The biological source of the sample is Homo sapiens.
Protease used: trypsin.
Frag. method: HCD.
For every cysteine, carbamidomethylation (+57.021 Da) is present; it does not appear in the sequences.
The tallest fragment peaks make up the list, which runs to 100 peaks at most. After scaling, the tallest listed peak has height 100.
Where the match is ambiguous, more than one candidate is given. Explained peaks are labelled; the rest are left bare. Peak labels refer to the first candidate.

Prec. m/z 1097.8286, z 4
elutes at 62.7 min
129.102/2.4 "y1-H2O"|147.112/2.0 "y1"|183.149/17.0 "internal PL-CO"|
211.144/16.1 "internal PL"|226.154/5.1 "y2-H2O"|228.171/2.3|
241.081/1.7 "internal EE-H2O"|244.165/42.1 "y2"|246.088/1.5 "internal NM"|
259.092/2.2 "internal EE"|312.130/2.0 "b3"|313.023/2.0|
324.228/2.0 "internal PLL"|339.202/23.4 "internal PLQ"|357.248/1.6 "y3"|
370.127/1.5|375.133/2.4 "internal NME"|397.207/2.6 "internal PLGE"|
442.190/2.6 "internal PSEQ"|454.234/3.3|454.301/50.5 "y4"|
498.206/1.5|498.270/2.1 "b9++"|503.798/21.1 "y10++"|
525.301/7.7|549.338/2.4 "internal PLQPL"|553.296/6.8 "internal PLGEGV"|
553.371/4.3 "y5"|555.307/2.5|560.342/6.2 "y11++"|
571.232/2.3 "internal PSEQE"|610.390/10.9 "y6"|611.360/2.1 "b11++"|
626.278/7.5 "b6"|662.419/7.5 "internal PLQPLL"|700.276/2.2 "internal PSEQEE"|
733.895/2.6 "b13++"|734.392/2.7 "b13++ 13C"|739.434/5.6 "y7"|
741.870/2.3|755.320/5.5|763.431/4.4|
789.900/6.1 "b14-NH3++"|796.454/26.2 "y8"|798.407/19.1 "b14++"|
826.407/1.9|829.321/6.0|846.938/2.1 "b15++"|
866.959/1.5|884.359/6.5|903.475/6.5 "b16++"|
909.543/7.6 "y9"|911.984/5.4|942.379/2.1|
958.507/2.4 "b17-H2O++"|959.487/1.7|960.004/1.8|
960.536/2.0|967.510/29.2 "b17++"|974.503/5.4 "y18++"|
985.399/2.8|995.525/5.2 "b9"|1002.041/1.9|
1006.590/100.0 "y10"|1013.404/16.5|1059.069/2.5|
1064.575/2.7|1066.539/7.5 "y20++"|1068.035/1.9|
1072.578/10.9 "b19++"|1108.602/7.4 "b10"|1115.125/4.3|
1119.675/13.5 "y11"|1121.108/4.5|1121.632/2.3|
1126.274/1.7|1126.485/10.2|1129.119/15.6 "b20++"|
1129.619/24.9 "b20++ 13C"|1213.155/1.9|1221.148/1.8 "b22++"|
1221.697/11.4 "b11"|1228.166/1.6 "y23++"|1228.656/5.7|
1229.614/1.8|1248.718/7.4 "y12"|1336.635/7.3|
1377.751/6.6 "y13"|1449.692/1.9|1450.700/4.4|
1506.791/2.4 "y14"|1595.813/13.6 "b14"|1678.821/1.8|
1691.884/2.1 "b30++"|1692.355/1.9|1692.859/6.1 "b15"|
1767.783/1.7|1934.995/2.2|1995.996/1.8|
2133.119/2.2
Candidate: SSHSLNKQLIINMEPLQPLLPSPSEQEEELPLGEGVPLPK
ID confidence: firm
From protein: FERM domain-containing protein 3 (FRMD3, A2A2Y4)
Precursor neutral mass: 4387.285 Da